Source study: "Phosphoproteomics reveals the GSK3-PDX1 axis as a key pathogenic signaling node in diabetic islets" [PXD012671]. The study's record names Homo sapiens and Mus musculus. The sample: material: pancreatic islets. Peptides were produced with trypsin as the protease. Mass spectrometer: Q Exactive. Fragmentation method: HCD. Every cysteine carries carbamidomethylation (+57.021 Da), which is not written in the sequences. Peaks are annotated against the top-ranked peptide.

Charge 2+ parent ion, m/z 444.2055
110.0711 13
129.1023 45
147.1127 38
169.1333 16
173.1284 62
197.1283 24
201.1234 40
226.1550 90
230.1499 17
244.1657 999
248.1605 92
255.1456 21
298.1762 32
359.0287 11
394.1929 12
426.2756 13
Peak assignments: y1 147.1127 | y1-H2O 129.1023 | immonium H 110.0711
Peptide: HASGEGAMK (confidence 60%)
Observed mass: 886.396 Da